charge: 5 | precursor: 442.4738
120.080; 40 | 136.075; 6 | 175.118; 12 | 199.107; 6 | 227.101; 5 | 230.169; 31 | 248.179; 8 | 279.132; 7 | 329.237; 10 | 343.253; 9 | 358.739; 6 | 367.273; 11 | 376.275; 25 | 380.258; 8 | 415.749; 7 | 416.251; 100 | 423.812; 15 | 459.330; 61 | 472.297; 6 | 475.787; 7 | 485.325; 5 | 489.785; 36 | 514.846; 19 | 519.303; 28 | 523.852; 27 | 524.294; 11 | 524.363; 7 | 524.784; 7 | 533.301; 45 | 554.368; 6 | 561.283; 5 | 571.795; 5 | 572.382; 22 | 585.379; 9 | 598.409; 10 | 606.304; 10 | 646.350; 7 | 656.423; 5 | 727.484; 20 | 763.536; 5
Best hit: (+229.16)-EK(+229.16)DFSPEALK(+229.16)K(+229.16) (secure, 99%)
Modifications: a TMT 6/10/11-plex tag on the N-terminus, a TMT 6/10/11-plex tag on K2, a TMT 6/10/11-plex tag on K10 and a TMT 6/10/11-plex tag on K11
Mass error: -0.5 ppm
Matched intensity: 71%
Cleavages seen: 9 of 10
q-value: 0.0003
From protein: Eukaryotic translation initiation factor 3 subunit H (EIF3H, O15372)
Protein positions: 179-189
Neutral mass: 2207.333 Da
Marked peaks: y(1) = 376.275; y(2)++ = 367.273; y(3)++ = 423.812; y(4)++ = 459.330; y(5)++ = 523.852; y(6)++ = 572.382; b(2)++ = 358.739; b(3)++ = 416.251; b(4)++ = 489.785; b(5)++ = 533.301; b(7)++ = 646.350; y(5)-H2O++ = 514.846; b(5)-H2O++ = 524.294; b(5)-NH3++ = 524.784; internal PE-CO = 199.107; internal PE = 227.101; immonium F = 120.080; intact tag = 230.169

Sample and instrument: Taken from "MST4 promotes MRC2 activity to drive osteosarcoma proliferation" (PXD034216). The sample was prepared from Homo sapiens. Conditions of this sample: strain: SaOS-2; material: osteosarcoma cells; tmt mix: MST4 overexpression and empty vector control, three replicates each. For digestion, trypsin was used. The instrument in this experiment was Orbitrap Fusion; ions were fragmented by HCD.